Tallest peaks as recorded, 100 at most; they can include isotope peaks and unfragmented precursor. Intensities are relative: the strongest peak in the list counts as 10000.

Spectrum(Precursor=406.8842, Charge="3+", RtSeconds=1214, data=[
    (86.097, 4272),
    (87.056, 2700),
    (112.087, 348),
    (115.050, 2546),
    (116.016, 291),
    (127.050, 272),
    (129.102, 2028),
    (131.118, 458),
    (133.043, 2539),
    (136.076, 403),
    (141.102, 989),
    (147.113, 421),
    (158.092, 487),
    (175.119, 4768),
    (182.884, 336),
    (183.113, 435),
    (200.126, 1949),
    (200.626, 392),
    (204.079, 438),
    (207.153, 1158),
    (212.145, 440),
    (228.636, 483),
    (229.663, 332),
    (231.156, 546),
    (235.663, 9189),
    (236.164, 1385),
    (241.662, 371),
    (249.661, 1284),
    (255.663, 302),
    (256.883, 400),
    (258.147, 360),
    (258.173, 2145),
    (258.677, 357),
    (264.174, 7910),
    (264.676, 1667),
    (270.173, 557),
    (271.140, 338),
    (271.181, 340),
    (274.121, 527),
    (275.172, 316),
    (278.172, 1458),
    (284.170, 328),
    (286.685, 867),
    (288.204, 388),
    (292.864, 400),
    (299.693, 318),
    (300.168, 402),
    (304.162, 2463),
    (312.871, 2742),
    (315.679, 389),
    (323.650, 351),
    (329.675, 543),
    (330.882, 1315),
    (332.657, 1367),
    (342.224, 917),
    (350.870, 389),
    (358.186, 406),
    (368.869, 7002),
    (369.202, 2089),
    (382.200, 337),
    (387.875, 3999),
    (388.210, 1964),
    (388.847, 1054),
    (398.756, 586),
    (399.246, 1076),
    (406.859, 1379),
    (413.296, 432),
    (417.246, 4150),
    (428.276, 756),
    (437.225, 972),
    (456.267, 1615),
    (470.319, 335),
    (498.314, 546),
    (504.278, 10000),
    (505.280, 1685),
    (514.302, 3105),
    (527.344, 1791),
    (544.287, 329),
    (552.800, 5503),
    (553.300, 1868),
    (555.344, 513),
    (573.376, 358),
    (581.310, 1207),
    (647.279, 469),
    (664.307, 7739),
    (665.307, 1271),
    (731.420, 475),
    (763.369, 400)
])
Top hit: RGK[GG]VC[Carbamidomethyl]SLER
How sure: 99%
Chemical formula: C48H87N19O16S
Calculated mass: 1217.6299 Da
Precursor mass error: +0.7 ppm
Intensity explained: 36%
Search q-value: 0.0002
From protein: Spermatogenesis-defective protein 39 homolog (Vipas39, Q8BGQ1)
Position in protein: 164-172
Taxon: Mus musculus
Neutral mass: 1217.631 Da
Peaks accounted for: 504.278 y4, 664.307 y5, 175.119 y1, 86.097 immonium L/I, 417.246 y3, 133.043 immonium C(cam), 304.162 y2, 527.344 a4, 505.280 y4+i, 456.267 b3, 278.172 b4^2, 332.657 y5^2, 665.307 y5+i, 428.276 a3, 555.344 b4, 158.092 y1-17, 228.636 b3^2, 647.279 y5-17, 358.186 b5^2, 763.369 y6, 323.650 y5-18^2, 112.087 immonium R-17

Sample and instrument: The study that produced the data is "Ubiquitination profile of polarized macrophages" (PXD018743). In terms of species, the sample is from Mus musculus. The study profiles protein ubiquitination in mouse macrophages polarized by different stimuli. Macrophages treated with PBS (control), LPS (pro-inflammatory) or IL-4 (alternative stimulation) were subjected to ubiquitin-remnant (K-ε-GG) peptide enrichment and label-free LC-MS/MS, one run per condition. Conditions of this sample: material: macrophages; treatment: interleukin-4; extract: K-ε-GG ubiquitin remnant peptide enrichment. Proteins were subjected to digestion with trypsin. Spectra were acquired by HCD fragmentation; the instrument was Q Exactive.